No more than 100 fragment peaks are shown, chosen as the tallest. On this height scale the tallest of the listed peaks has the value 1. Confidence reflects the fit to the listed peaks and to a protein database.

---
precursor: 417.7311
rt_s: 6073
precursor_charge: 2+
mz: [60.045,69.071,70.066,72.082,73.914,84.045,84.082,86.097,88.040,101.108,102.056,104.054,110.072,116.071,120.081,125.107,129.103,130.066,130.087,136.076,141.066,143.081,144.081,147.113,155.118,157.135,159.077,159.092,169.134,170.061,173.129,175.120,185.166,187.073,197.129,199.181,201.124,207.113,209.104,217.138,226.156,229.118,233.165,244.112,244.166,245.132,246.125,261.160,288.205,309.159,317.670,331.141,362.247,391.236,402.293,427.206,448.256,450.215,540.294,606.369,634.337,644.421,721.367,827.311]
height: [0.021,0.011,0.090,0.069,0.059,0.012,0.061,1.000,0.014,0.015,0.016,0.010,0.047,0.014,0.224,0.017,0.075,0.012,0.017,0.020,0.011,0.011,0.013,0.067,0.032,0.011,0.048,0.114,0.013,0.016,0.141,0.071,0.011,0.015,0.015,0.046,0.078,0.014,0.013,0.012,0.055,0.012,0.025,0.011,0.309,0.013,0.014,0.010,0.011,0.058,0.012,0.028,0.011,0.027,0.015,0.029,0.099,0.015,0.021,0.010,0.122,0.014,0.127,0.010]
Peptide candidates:
* LSWGFPK [99%]
Theoretical neutral mass: 833.4436 Da
Explained intensity: 76%
Protein match: m7GpppN-mRNA hydrolase NUDT17 (Nudt17, Q9CWD3)
Position in protein: 172-178
Protein's organism: Mus musculus
Fragment assignments: 60.045 [imm S]; 70.066 [imm P]; 84.082 [imm K-NH3]; 86.097 [imm L/I]; 101.108 [imm K]; 120.081 [imm F]; 129.103 [y1-H2O+]; 130.087 [y1-NH3+]; 147.113 [y1+]; 159.092 [imm W]; 173.129 [a2+]; 201.124 [b2+]; 226.156 [y2-H2O+]; 244.166 [y2+]; 309.159 [y5-NH3++]; 317.670 [y5++]; 331.141 [internal-SWG]; 391.236 [y3+]; 448.256 [y4+]; 634.337 [y5+]; 721.367 [y6+]

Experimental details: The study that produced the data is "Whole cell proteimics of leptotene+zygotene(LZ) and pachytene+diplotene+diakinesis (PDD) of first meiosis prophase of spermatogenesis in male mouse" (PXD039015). The sample was taken from Mus musculus. The sample was digested using trypsin. Fragment spectra were generated by HCD and measured on Q Exactive Plus.